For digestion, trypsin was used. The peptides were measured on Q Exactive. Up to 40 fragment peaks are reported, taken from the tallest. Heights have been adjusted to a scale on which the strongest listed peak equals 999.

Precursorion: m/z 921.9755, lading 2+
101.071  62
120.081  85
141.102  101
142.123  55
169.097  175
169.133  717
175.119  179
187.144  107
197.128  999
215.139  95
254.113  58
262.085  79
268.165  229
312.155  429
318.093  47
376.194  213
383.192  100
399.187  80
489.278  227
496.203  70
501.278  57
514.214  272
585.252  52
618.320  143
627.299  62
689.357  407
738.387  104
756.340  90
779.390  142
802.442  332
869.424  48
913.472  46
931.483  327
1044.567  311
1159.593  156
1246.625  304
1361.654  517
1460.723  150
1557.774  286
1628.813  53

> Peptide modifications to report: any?
No modification to report.

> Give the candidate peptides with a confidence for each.
ITAPVDSDLEIAEISNR (confidence 99%)

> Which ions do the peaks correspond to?
internal AP-CO 141.102, internal AP 169.097, y1 175.119, a2 187.144, b2-H2O 197.128, b2 215.139, b3-H2O 268.165, internal PVD 312.155, internal DSD 318.093, y3 376.194, internal APVD 383.192, internal PVDS 399.187, y4 489.278, internal PVDSD 514.214, y5 618.320, internal PVDSDL 627.299, y6 689.357, y14++ 779.390, y7 802.442, y8 931.483, y9 1044.567, y10 1159.593, y11 1246.625, y12 1361.654, y13 1460.723, y14 1557.774, y15 1628.813

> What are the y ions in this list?
y1, y3, y4, y5, y6, y7, y8, y9, y10, y11, y12, y13, y14 and y15.